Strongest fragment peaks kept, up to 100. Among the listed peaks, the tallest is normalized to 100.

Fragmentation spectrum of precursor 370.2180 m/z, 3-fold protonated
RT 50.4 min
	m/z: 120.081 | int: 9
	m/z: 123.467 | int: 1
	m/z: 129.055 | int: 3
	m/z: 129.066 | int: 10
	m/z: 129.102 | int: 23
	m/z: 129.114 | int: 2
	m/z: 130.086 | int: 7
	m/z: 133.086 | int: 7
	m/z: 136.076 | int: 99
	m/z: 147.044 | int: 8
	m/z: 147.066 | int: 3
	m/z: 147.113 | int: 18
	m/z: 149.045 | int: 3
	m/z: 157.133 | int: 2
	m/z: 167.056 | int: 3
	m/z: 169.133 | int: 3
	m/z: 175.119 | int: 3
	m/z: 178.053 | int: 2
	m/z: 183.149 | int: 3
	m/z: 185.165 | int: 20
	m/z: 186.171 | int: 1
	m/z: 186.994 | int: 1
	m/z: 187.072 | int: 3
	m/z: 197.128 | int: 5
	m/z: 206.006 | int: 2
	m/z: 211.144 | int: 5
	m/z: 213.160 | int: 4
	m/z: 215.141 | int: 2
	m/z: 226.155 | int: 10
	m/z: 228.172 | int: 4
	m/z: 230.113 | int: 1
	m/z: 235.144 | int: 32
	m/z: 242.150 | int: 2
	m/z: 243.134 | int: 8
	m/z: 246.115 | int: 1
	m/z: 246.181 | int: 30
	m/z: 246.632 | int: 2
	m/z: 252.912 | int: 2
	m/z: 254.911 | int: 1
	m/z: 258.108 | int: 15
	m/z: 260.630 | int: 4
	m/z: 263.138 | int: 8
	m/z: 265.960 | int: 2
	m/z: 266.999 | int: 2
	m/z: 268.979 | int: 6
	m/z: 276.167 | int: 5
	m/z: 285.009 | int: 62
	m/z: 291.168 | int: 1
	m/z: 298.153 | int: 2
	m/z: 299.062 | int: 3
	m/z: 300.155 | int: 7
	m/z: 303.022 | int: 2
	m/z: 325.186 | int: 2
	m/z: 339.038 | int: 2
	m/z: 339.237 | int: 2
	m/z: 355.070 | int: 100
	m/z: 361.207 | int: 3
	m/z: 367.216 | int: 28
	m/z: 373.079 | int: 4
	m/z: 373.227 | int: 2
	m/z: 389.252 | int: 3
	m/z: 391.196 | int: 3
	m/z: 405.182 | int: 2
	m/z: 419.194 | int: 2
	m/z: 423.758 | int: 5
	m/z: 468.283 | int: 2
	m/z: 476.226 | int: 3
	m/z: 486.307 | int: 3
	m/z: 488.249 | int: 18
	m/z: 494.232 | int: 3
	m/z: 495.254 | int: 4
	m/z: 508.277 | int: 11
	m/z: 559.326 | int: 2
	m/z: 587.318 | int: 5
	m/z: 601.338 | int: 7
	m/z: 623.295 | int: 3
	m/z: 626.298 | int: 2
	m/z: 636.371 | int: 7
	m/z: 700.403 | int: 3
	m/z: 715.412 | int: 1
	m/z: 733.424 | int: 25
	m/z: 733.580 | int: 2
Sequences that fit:
* YVLPKFDVK | 0.99
Modified residues: none; Formula: C55H85N11O13; Theoretical neutral mass: 1107.6328 Da; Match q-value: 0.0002; Neutral mass: 1107.632 Da
Peak annotations: 147.113 [y1 +K]; 246.181 [y2 +V]; 361.207 [y3 +D]; 508.277 [y4 +F]; 636.371 [y5 +K]; 733.424 [y6 +P]; 367.216 [y6^2]; 423.758 [y7^2 +L]; 263.138 [b2 +YV]; 129.102 [y1-18]; 130.086 [y1-17]; 228.172 [y2-18]; 715.412 [y6-18]; 235.144 [a2]; 339.237 [internal LPK]; 391.196 [internal KFD]; 486.307 [internal LPKF]; 488.249 [internal PKFD]; 587.318 [internal PKFDV]; 120.081 [Imm-F]; 136.076 [Imm-Y]

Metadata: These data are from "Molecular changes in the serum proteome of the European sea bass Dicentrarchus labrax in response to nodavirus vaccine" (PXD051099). This sample is of Dicentrarchus labrax origin. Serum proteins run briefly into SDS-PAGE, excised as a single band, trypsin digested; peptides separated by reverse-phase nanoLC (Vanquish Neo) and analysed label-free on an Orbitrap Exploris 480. The sample: material: blood serum. Proteolysis: trypsin. Which instrument? Orbitrap Exploris 480.